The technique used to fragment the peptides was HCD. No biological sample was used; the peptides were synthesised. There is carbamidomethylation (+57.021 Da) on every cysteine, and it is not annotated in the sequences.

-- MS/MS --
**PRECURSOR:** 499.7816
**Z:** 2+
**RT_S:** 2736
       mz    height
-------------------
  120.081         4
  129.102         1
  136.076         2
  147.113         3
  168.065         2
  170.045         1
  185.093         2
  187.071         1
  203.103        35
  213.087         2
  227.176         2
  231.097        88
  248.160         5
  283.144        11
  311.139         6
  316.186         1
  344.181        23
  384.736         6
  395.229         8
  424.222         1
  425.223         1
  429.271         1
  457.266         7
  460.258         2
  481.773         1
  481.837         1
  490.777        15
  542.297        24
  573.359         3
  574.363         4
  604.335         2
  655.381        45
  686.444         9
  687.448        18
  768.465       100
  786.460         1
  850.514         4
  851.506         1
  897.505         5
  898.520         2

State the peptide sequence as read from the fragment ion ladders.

The uncharged mass of the precursor at m/z 499.7816 (2+) is 997.549 Da.

y ions read from the C-terminal end; the starting point is water plus a proton (19.018):
y1 147.113: +128.095 = K
y2 248.160: +101.047 = T
y3 395.229: +147.069 = F
y4 542.297: +147.068 = F
y5 655.381: +113.084 = L/I
y6 768.465: +113.084 = L/I
y7 897.505: +129.040 = E
How far from the last y ion to MH+? 101.05 = T

b series, read from the N-terminus, starting from a proton (1.007):
b2 231.097: +230.090 = possibly E + T, or M + V (order not shown)
b3 344.181: +113.084 = L/I
b4 457.266: +113.085 = L/I
b5 604.335: +147.069 = F
Step from the last b ion to MH+ less water: 376.21 = a stretch that the mass alone does not identify

The match is the peptide TEILFFTK. Its calculated mass is 997.548 Da. The steps do not tell L from I, so the letters chosen there are not shown by the ladders.

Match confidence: secure, 99%
Matched peaks:
mz,ion
120.081,Imm-F
129.102,y1-H2O
147.113,y1
203.103,a2
213.087,b2-H2O
227.176,int IL
231.097,b2
248.160,y2
316.186,a3
344.181,b3
384.736,y6^2+
395.229,y3
429.271,a4
457.266,b4
490.777,precursor-H2O^2+
542.297,y4
604.335,b5
655.381,y5
768.465,y6
897.505,y7